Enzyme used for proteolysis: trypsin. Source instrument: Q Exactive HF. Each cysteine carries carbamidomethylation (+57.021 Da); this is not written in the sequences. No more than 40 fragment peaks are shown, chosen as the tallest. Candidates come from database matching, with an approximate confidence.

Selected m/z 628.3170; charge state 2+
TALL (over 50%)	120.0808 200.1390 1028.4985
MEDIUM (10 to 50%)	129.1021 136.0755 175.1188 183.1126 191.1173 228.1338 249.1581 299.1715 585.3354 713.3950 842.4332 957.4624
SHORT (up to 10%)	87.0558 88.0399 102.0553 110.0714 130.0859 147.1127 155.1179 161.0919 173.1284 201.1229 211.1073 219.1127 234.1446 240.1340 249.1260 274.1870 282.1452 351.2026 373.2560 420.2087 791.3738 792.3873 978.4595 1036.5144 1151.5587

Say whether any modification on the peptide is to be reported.
No, nothing to report.

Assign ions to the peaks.
175.1188  y1 +R
274.1870  y2 +V
373.2560  y3 +V
585.3354  y5 +PD
713.3950  y6 +Q
842.4332  y7 +E
957.4624  y8 +D
1028.4985  y9 +A
228.1338  b2 +NL
299.1715  b3 +A
211.1073  b2-NH3
282.1452  b3-NH3
87.0558  a1
200.1390  a2
88.0399  Imm-D
102.0553  Imm-E

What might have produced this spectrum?
NLADEQPDVVR
Posterior probability: 99%